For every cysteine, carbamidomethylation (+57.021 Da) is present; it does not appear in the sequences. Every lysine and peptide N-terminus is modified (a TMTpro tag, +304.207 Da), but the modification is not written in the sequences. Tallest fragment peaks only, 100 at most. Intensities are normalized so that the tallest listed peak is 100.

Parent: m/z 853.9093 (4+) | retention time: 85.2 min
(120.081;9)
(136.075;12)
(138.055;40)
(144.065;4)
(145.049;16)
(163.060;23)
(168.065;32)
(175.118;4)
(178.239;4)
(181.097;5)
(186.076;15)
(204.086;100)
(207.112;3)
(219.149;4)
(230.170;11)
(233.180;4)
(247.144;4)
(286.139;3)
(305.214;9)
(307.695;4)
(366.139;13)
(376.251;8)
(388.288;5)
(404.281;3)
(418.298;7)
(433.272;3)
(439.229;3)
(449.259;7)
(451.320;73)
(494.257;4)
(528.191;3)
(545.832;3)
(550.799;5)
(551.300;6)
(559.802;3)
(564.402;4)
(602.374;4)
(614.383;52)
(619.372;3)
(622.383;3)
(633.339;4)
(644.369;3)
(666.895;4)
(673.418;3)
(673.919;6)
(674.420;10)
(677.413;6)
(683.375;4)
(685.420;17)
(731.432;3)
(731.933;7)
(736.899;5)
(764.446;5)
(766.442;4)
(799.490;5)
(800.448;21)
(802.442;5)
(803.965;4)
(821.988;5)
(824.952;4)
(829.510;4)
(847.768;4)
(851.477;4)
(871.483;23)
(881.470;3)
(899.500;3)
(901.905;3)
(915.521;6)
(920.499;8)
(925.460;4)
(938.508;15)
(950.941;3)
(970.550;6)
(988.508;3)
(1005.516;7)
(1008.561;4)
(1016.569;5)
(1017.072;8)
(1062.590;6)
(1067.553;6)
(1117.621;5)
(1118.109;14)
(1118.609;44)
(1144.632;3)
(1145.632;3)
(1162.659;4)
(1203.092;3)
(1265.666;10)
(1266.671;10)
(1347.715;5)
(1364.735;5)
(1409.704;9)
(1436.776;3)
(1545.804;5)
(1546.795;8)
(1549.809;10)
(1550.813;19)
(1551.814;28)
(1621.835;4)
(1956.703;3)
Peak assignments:
mz,ion
451.320,y1
614.383,y2
307.695,y2²⁺
685.420,y3
800.448,y4
871.483,y5
970.550,y6
1117.621,y7
376.251,b1
433.272,b2
644.369,b4
802.442,b6
915.521,b7
1062.590,b8
1347.715,b11
550.799,y7-NH3²⁺
683.375,b5-H2O
1144.632,b9-NH3
138.055,HexNAc fragment oxonium
144.065,HexNAc fragment oxonium
168.065,HexNAc-2H2O oxonium
186.076,HexNAc-H2O oxonium
204.086,HexNAc oxonium
366.139,HexHexNAc oxonium
528.191,Hex2HexNAc oxonium
1016.569,Y0²⁺
1118.109,Y1²⁺
219.149,int FV-CO
247.144,int FV
286.139,int VAD
120.081,imm. F
136.075,imm. Y
305.214,whole tag
551.300,y7-NH3²⁺ M+1
1017.072,Y0²⁺ M+1
1118.609,Y1²⁺ M+1
1145.632,b9-NH3 M+1
Best hit: AGPN[Glycan:HexNAc2Hex6]GTLFVADAYK isolated at M+2
Chance of being right: 0.90
Calculated mass: 3409.6043 Da; Bonds covered: 11 of 13; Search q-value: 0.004; Organism: Homo sapiens

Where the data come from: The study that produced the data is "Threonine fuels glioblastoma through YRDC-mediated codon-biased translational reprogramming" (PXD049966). organism=Homo sapiens. Experimental condition: strain: GSC456; material: glioblastoma stem cells; health: glioblastoma; fraction: 04. The proteins underwent trypsin digestion. Peptides were fragmented with HCD and the spectra were recorded on Orbitrap Fusion Lumos.